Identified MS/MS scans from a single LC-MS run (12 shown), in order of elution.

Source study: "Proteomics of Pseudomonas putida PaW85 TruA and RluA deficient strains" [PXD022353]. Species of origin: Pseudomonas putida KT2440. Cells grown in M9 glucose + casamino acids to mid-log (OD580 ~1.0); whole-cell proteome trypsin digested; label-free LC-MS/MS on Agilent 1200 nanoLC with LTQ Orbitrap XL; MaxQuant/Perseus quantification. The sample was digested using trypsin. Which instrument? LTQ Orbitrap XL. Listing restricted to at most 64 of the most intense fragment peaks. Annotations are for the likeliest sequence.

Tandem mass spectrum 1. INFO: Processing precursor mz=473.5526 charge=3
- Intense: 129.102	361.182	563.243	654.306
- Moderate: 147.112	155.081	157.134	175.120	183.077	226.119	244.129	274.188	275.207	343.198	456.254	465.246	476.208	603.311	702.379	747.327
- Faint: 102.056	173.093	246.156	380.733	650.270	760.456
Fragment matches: {"a1": 102.06, "a2": 173.09, "b2-H2O": 183.08, "y2": 246.16, "int. VKD": 343.20, "y3": 361.18, "y4": 476.21, "y5": 563.24, "y6": 650.27, "b6-H2O": 654.31, "y7": 747.33}
Proposed sequence: EAEVKDPSSDDRA 99%

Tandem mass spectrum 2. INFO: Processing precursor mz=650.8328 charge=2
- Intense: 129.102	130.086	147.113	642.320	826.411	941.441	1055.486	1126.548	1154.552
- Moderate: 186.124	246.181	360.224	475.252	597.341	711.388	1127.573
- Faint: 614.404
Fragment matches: {"y1-H2O": 129.10, "y1-NH3": 130.09, "y1": 147.11, "y2": 246.18, "y3": 360.22, "y4": 475.25, "b5": 597.34, "parent-NH3(2+)": 642.32, "b6": 711.39, "b7": 826.41, "b8": 941.44, "b9": 1055.49, "y10-H2O": 1126.55, "b10": 1154.55}
Proposed sequence: RVNNLNDDNVK 99%

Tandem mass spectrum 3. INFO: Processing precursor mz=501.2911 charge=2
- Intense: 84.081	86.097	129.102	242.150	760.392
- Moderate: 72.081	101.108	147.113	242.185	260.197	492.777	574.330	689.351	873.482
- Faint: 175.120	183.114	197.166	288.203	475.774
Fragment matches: {"imm(K-NH3)": 84.08, "imm(L/I)": 86.10, "a1": 101.11, "y1": 175.12, "b2": 242.19, "y2": 288.20, "parent-NH3(2+)": 492.78, "y5": 574.33, "y6": 689.35, "y7": 760.39, "y8": 873.48}
Proposed sequence: KLADSQALR 99%

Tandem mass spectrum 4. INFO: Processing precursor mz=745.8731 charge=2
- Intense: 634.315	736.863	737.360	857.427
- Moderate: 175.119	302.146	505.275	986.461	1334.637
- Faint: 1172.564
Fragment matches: {"y1": 175.12, "y3-NH3": 302.15, "y5": 505.28, "y6": 634.32, "parent-H2O(2+)": 736.86, "parent-NH3(2+)": 737.36, "b8": 857.43, "b9": 986.46, "b11": 1172.56, "y13": 1334.64}
Proposed sequence: RGLVQGMDESVSGR 90%

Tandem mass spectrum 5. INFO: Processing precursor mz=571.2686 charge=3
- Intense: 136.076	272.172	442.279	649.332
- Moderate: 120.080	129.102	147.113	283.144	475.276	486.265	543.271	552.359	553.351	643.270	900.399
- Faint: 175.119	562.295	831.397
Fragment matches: {"y1-H2O": 129.10, "imm(Y)": 136.08, "y1": 147.11, "b4": 486.27, "y5": 643.27, "b5": 649.33, "y8": 900.40}
Proposed sequence: RIDTYYGSLDEHDK 90%

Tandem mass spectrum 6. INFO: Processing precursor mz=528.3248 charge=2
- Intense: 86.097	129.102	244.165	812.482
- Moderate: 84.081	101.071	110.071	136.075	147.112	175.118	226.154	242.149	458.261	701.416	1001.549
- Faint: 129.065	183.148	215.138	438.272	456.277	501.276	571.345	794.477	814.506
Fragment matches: {"imm(K-NH3)": 84.08, "imm(L/I)": 86.10, "a2": 101.07, "b2": 129.07, "y1-H2O": 129.10, "y1": 147.11, "int. IT": 215.14, "y2-H2O": 226.15, "b3": 242.15, "y2": 244.17, "b5-H2O": 438.27, "b5": 456.28, "int. TLKD": 458.26, "y6": 701.42, "b8-H2O": 794.48, "b8": 812.48, "y7": 814.51}
Proposed sequence: AGLITLKDPK 99%

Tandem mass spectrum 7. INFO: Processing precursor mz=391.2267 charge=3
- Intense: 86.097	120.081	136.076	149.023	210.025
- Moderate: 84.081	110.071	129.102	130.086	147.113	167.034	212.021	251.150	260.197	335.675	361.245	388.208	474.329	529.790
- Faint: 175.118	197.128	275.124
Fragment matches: {"imm(K-NH3)": 84.08, "imm(L/I)": 86.10, "imm(H)": 110.07, "imm(F)": 120.08, "y1-H2O": 129.10, "y1-NH3": 130.09, "imm(Y)": 136.08, "y1": 147.11, "b2": 251.15, "y2": 260.20, "int. HH": 275.12, "y3": 361.25, "b3": 388.21, "y4": 474.33, "y8(2+)": 529.79}
Proposed sequence: LHHFYLTLK 99%

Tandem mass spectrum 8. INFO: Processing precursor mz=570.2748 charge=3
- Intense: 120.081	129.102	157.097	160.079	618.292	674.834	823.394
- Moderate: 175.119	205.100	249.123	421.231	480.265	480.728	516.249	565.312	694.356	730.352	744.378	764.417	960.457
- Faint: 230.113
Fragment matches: {"imm(F)": 120.08, "y1": 175.12, "a2": 205.10, "int. TQ": 230.11, "y8(2+)": 480.73, "y9(2+)": 516.25, "y5": 565.31, "y11(2+)": 618.29, "y12(2+)": 674.83, "y6": 694.36, "y13-NH3(2+)": 730.35, "y7": 823.39, "y8": 960.46}
Proposed sequence: MTQLGFAHEEGGIYR 99%

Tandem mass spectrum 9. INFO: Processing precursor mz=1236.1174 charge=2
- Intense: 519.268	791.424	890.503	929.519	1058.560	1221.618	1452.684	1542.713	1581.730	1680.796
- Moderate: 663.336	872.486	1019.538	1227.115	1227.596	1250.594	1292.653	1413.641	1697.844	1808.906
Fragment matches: {"y4": 519.27, "b5": 663.34, "b6": 791.42, "b7-H2O": 872.49, "b7": 890.50, "y8": 929.52, "b8": 1019.54, "y9": 1058.56, "y10": 1221.62, "parent-H2O(2+)": 1227.12, "parent-NH3(2+)": 1227.60, "b10": 1250.59, "y11": 1292.65, "y12": 1452.68, "b12": 1542.71, "y13": 1581.73, "y14": 1680.80, "y15": 1808.91}
Proposed sequence: LKEEYKVEC[Carbamidomethyl]AYEPITVWSAR 90%

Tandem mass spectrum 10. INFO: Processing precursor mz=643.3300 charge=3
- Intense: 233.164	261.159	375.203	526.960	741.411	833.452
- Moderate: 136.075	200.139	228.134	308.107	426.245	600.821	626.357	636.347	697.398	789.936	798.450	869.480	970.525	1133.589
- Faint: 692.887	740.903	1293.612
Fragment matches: {"imm(Y)": 136.08, "y2-H2O": 200.14, "int. LN": 228.13, "a2": 233.16, "b2": 261.16, "int. FC[Carbamidomethyl]": 308.11, "b3": 375.20, "y4": 426.25, "y6": 626.36, "y7": 697.40, "y8": 798.45, "y9": 869.48, "y10": 970.53, "y11": 1133.59, "y12": 1293.61}
Proposed sequence: FLNLFC[Carbamidomethyl]YTATATVHAAK 99%

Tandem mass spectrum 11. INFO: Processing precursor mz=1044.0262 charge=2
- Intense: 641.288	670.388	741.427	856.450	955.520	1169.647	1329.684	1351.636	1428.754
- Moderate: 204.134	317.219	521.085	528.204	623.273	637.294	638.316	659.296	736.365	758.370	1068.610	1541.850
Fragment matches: {"y2": 204.13, "y3": 317.22, "b7-H2O": 528.20, "b8-H2O": 641.29, "b8": 659.30, "y7": 670.39, "y8": 741.43, "b9": 758.37, "y9": 856.45, "y10": 955.52, "y11": 1068.61, "y12": 1169.65, "y13": 1329.68, "y14": 1428.75, "y15": 1541.85}
Proposed sequence: AADGSGSIVC[Carbamidomethyl]TLVDAPANALGK 99%

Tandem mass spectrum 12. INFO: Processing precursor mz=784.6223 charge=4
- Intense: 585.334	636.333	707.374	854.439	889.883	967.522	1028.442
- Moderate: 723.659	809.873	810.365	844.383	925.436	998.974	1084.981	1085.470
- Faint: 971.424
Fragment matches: {"y6": 636.33, "y7": 707.37, "b19(3+)": 723.66, "b15(2+)": 809.87, "b21(3+)": 810.37, "y8": 854.44, "b16(2+)": 889.88, "y9": 967.52, "b17(2+)": 971.42, "b18(2+)": 1028.44, "b19(2+)": 1084.98}
Proposed sequence: GLMDKDAAERLSESDC[Carbamidomethyl]YNLIFAPGFSTK 90%